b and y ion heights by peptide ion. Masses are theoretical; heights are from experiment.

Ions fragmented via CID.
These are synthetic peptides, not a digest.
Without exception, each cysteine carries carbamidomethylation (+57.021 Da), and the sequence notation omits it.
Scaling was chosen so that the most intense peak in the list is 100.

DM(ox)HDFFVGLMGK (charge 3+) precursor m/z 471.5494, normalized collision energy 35
	147.113 / 1 <y1>
	168.091 / 1 <y3²⁺>
	204.134 / 5 <y2>
	253.144 / 3 <y5²⁺>
	258.081 / 1 <b4²⁺>
	263.070 / 1 <b2>
	302.678 / 15 <y6²⁺>
	331.616 / 3 <b5²⁺>
	335.175 / 11 <y3>
	376.212 / 6 <y7²⁺>
	400.129 / 4 <b3>
	405.150 / 33 <b6²⁺>
	448.259 / 13 <y4>
	449.746 / 7 <y8²⁺>
	454.684 / 90 <b7²⁺>
	483.195 / 5 <b8²⁺>
	505.280 / 100 <y5>
	507.260 / 6 <y9²⁺>
	515.155 / 3 <b4>
	539.737 / 10 <b9²⁺>
	575.789 / 3 <y10²⁺>
	604.349 / 36 <y6>
	605.257 / 17 <b10²⁺>
	633.768 / 2 <b11²⁺>
	649.307 / 1 <y11²⁺>
	662.224 / 7 <b5>
	751.417 / 4 <y7>
	809.292 / 25 <b6>
	908.361 / 2 <b7>
	965.382 / 2 <b8>
	1078.466 / 1 <b9>

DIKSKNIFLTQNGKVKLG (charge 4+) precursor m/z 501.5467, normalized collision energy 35
	159.113 / 1 <y3²⁺>
	179.110 / 1 <b3²⁺>
	182.132 / 2 <y5³⁺>
	189.123 / 2 <y2>
	191.452 / 1 <b5³⁺>
	201.139 / 14 <y6³⁺>
	208.647 / 1 <y4²⁺>
	222.626 / 1 <b4²⁺>
	229.118 / 3 <b2>
	229.466 / 3 <b6³⁺>
	239.154 / 1 <y7³⁺>
	267.161 / 1 <b7³⁺>
	301.205 / 1 <y6²⁺>
	315.522 / 1 <y9³⁺>
	316.183 / 1 <b8³⁺>
	317.218 / 2 <y3>
	343.695 / 2 <b6²⁺>
	353.217 / 1 <y10³⁺>
	357.213 / 1 <b3>
	358.227 / 1 <y7²⁺>
	400.237 / 3 <b7²⁺>
	402.240 / 3 <y11³⁺>
	416.287 / 5 <y4>
	422.256 / 2 <y8²⁺>
	430.247 / 1 <b11³⁺>
	444.245 / 9 <b4>
	472.780 / 100 <y9²⁺>
	487.268 / 5 <b13³⁺>
	520.647 / 4 <y14³⁺>
	529.322 / 31 <y10²⁺>
	530.313 / 7 <b9²⁺>
	544.382 / 2 <y5>
	549.658 / 7 <y15³⁺>
	562.989 / 1 <b15³⁺>
	572.340 / 7 <b5>
	580.837 / 2 <b10²⁺>
	592.356 / 36 <y16³⁺>
	601.403 / 3 <y6>
	602.856 / 20 <y11²⁺>
	605.688 / 4 <b16³⁺>
	643.382 / 2 <b17³⁺>
	644.867 / 3 <b11²⁺>
	659.398 / 6 <y12²⁺>
	686.383 / 2 <b6>
	715.446 / 2 <y7>
	716.420 / 3 <y13²⁺>
	730.399 / 2 <b13²⁺>
	780.467 / 1 <y14²⁺>
	794.446 / 2 <b14²⁺>
	799.467 / 1 <b7>
	823.983 / 1 <y15²⁺>
	843.505 / 2 <y8>
	843.981 / 2 <b15²⁺>
	944.552 / 1 <y9>
	944.573 / 1 <y17²⁺>
	946.536 / 1 <b8>
	1057.636 / 1 <y10>
	1059.620 / 1 <b9>
	1160.667 / 1 <b10>
	1204.705 / 1 <y11>

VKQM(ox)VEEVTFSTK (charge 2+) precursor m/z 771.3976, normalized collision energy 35
	228.171 / 6 <b2>
	248.160 / 6 <y2>
	335.193 / 27 <y3>
	356.229 / 20 <b3>
	366.191 / 1 <b6²⁺>
	406.213 / 1 <y7²⁺>
	480.247 / 2 <b8²⁺>
	482.261 / 26 <y4>
	503.265 / 10 <b4>
	520.269 / 1 <y9²⁺>
	583.309 / 64 <y5>
	593.787 / 3 <y10²⁺>
	602.333 / 22 <b5>
	647.821 / 5 <b11²⁺>
	657.816 / 51 <y11²⁺>
	682.377 / 41 <y6>
	698.345 / 6 <b12²⁺>
	721.863 / 94 <y12²⁺>
	731.376 / 17 <b6>
	811.420 / 53 <y7>
	860.418 / 13 <b7>
	940.462 / 100 <y8>
	959.487 / 31 <b8>
	1039.531 / 47 <y9>
	1060.534 / 15 <b9>
	1186.566 / 48 <y10>
	1207.603 / 27 <b10>
	1294.635 / 11 <b11>
	1314.625 / 66 <y11>
	1395.682 / 9 <b12>

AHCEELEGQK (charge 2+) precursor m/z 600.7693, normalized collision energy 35
	209.103 / 42 <b2>
	275.171 / 6 <y2>
	332.193 / 15 <y3>
	352.185 / 1 <y6²⁺>
	369.134 / 17 <b3>
	416.706 / 1 <y7²⁺>
	435.177 / 4 <b7²⁺>
	461.235 / 12 <y4>
	463.687 / 6 <b8²⁺>
	496.721 / 5 <y8²⁺>
	498.177 / 6 <b4>
	527.717 / 5 <b9²⁺>
	565.251 / 42 <y9²⁺>
	574.320 / 20 <y5>
	627.219 / 9 <b5>
	703.362 / 9 <y6>
	740.303 / 16 <b6>
	832.405 / 34 <y7>
	869.346 / 24 <b7>
	926.367 / 9 <b8>
	992.435 / 100 <y8>
	1054.426 / 12 <b9>
	1129.494 / 1 <y9>

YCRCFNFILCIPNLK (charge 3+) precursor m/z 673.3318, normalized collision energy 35
	236.150 / 1 <y4²⁺>
	240.605 / 6 <b3²⁺>
	260.197 / 10 <y2>
	320.620 / 4 <b4²⁺>
	324.101 / 5 <b2>
	372.707 / 11 <y6²⁺>
	374.240 / 17 <y3>
	394.154 / 10 <b5²⁺>
	429.249 / 64 <y7²⁺>
	451.176 / 11 <b6²⁺>
	471.293 / 62 <y4>
	480.202 / 9 <b3>
	524.710 / 62 <b7²⁺>
	559.326 / 44 <y9²⁺>
	581.252 / 100 <b8²⁺>
	584.377 / 49 <y5>
	616.347 / 48 <y10²⁺>
	637.794 / 59 <b9²⁺>
	640.233 / 15 <b4>
	717.809 / 22 <b10²⁺>
	744.407 / 94 <y6>
	769.897 / 8 <y12²⁺>
	774.351 / 38 <b11²⁺>
	787.301 / 12 <b5>
	857.491 / 96 <y7>
	879.899 / 15 <b13²⁺>
	901.344 / 16 <b6>
	936.441 / 22 <b14²⁺>
	970.575 / 26 <y8>
	1048.413 / 16 <b7>
	1117.644 / 5 <y9>
	1161.497 / 14 <b8>
	1231.687 / 1 <y10>
	1274.581 / 2 <b9>

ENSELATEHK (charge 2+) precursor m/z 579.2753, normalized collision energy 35
	244.093 / 8 <b2>
	284.172 / 24 <y2>
	331.125 / 6 <b3>
	413.214 / 25 <y3>
	414.217 / 8 <y7²⁺>
	457.733 / 27 <y8²⁺>
	460.167 / 19 <b4>
	506.223 / 8 <b9²⁺>
	514.262 / 100 <y4>
	573.251 / 8 <b5>
	585.299 / 47 <y5>
	644.289 / 12 <b6>
	698.383 / 69 <y6>
	745.336 / 75 <b7>
	827.426 / 26 <y7>
	874.379 / 5 <b8>
	914.458 / 45 <y8>
	1011.438 / 18 <b9>
	1028.501 / 4 <y9>

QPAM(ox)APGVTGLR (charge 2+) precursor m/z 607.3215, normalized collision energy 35
	175.119 / 2 <y1>
	226.119 / 1 <b2>
	288.203 / 2 <y2>
	297.156 / 1 <b3>
	345.224 / 13 <y3>
	350.211 / 1 <y7²⁺>
	385.730 / 1 <y8²⁺>
	444.191 / 2 <b4>
	446.272 / 32 <y4>
	459.247 / 5 <y9²⁺>
	494.766 / 31 <y10²⁺>
	515.228 / 5 <b5>
	543.292 / 4 <y11²⁺>
	545.341 / 3 <y5>
	602.362 / 2 <y6>
	612.281 / 1 <b6>
	669.302 / 1 <b7>
	699.415 / 100 <y7>
	768.371 / 1 <b8>
	770.452 / 31 <y8>
	869.419 / 1 <b9>
	917.487 / 2 <y9>
	926.440 / 1 <b10>
	988.524 / 4 <y10>
	1039.524 / 1 <b11>
	1085.577 / 1 <y11>

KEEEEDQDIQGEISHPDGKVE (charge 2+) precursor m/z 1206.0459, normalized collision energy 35
	375.224 / 1 <y3>
	387.187 / 1 <b3>
	432.245 / 20 <y4>
	516.230 / 4 <b4>
	547.272 / 3 <y5>
	584.286 / 1 <y11²⁺>
	644.325 / 61 <y6>
	645.273 / 12 <b5>
	648.315 / 1 <y12²⁺>
	651.278 / 1 <b11²⁺>
	704.857 / 2 <y13²⁺>
	760.300 / 51 <b6>
	762.370 / 2 <y14²⁺>
	772.342 / 1 <b13²⁺>
	781.384 / 17 <y7>
	826.400 / 1 <y15²⁺>
	868.416 / 32 <y8>
	884.387 / 3 <b15²⁺>
	888.358 / 8 <b7>
	932.913 / 3 <b16²⁺>
	948.435 / 2 <y17²⁺>
	981.500 / 37 <y9>
	990.427 / 25 <b17²⁺>
	1003.385 / 77 <b8>
	1012.956 / 7 <y18²⁺>
	1018.938 / 1 <b18²⁺>
	1077.477 / 19 <y19²⁺>
	1082.985 / 41 <b19²⁺>
	1110.543 / 8 <y10>
	1116.469 / 33 <b9>
	1132.519 / 60 <b20²⁺>
	1141.998 / 34 <y20²⁺>
	1167.564 / 49 <y11>
	1244.528 / 26 <b10>
	1295.623 / 17 <y12>
	1301.549 / 3 <b11>
	1408.707 / 70 <y13>
	1430.592 / 29 <b12>
	1523.734 / 20 <y14>
	1543.676 / 37 <b13>
	1630.708 / 23 <b14>
	1651.792 / 31 <y15>
	1766.819 / 13 <y16>
	1767.767 / 100 <b15>
	1864.820 / 1 <b16>
	1895.862 / 5 <y17>
	1979.846 / 42 <b17>

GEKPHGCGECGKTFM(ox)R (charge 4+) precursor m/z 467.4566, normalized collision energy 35
	158.087 / 1 <b3²⁺>
	175.119 / 5 <y1>
	187.071 / 14 <b2>
	233.460 / 2 <y5³⁺>
	235.115 / 2 <y3²⁺>
	252.467 / 1 <y6³⁺>
	256.115 / 3 <b7³⁺>
	275.122 / 23 <b8³⁺>
	275.143 / 23 <b5²⁺>
	285.639 / 1 <y4²⁺>
	303.653 / 2 <b6²⁺>
	315.166 / 1 <b3>
	318.136 / 2 <b9³⁺>
	322.154 / 3 <y2>
	348.825 / 3 <y8³⁺>
	349.686 / 3 <y5²⁺>
	367.832 / 6 <y9³⁺>
	371.480 / 5 <b10³⁺>
	378.197 / 6 <y6²⁺>
	383.669 / 9 <b7²⁺>
	390.487 / 5 <b11³⁺>
	412.179 / 7 <b8²⁺>
	412.219 / 7 <b4>
	421.176 / 15 <y10³⁺>
	433.185 / 7 <b12³⁺>
	440.183 / 55 <y11³⁺>
	458.212 / 100 <y7²⁺>
	466.868 / 1 <b13³⁺>
	469.223 / 1 <y3>
	485.869 / 7 <y12³⁺>
	515.891 / 4 <b14³⁺>
	518.220 / 22 <y13³⁺>
	549.278 / 12 <b5>
	551.244 / 18 <y9²⁺>
	556.716 / 13 <b10²⁺>
	560.918 / 52 <y14³⁺>
	564.902 / 9 <b15³⁺>
	570.270 / 26 <y4>
	585.227 / 49 <b11²⁺>
	606.299 / 14 <b6>
	631.260 / 6 <y10²⁺>
	649.274 / 14 <b12²⁺>
	659.771 / 19 <y11²⁺>
	698.365 / 1 <y5>
	699.798 / 2 <b13²⁺>
	728.300 / 4 <y12²⁺>
	755.387 / 1 <y6>
	766.330 / 1 <b7>
	773.332 / 2 <b14²⁺>
	776.826 / 3 <y13²⁺>
	823.352 / 1 <b8>
	840.874 / 1 <y14²⁺>
	905.395 / 1 <y15²⁺>
	915.418 / 1 <y7>
	1044.460 / 1 <y8>
	1169.446 / 1 <b11>
	1261.512 / 1 <y10>

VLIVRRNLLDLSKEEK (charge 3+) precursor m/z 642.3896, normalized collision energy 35
	203.103 / 2 <y3²⁺>
	213.160 / 2 <b2>
	267.150 / 1 <y4²⁺>
	276.155 / 7 <y2>
	291.210 / 1 <b5²⁺>
	326.244 / 2 <b3>
	367.208 / 1 <y6²⁺>
	369.261 / 4 <b6²⁺>
	405.198 / 2 <y3>
	425.312 / 2 <b4>
	426.282 / 4 <b7²⁺>
	481.264 / 1 <y8²⁺>
	482.824 / 3 <b8²⁺>
	533.293 / 3 <y4>
	539.366 / 7 <b9²⁺>
	581.413 / 8 <b5>
	594.827 / 9 <y10²⁺>
	596.880 / 65 <b10²⁺>
	620.325 / 12 <y5>
	653.422 / 8 <b11²⁺>
	672.878 / 2 <y11²⁺>
	696.938 / 11 <b12²⁺>
	733.409 / 18 <y6>
	737.514 / 4 <b6>
	750.928 / 3 <y12²⁺>
	760.985 / 68 <b13²⁺>
	800.462 / 2 <y13²⁺>
	825.507 / 72 <b14²⁺>
	848.436 / 12 <y7>
	851.557 / 1 <b7>
	857.005 / 2 <y14²⁺>
	890.028 / 100 <b15²⁺>
	913.547 / 2 <y15²⁺>
	961.520 / 1 <y8>
	964.641 / 1 <b8>
	1074.604 / 1 <y9>
	1077.725 / 1 <b9>
	1188.647 / 1 <y10>
	1192.752 / 2 <b10>
	1392.869 / 1 <b12>

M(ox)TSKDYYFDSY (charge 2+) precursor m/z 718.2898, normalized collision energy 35
	249.090 / 2 <b2>
	269.113 / 16 <y2>
	336.122 / 1 <b3>
	384.140 / 10 <y3>
	453.189 / 1 <b7²⁺>
	464.217 / 2 <b4>
	526.723 / 4 <b8²⁺>
	531.209 / 14 <y4>
	579.244 / 6 <b5>
	584.237 / 24 <b9²⁺>
	594.248 / 1 <y9²⁺>
	627.753 / 100 <b10²⁺>
	694.272 / 10 <y5>
	742.308 / 11 <b6>
	857.335 / 3 <y6>
	905.371 / 36 <b7>
	972.362 / 2 <y7>
	1052.439 / 35 <b8>
	1100.457 / 2 <y8>
	1167.466 / 27 <b9>
	1187.489 / 5 <y9>
	1254.498 / 5 <b10>
	1288.537 / 1 <y10>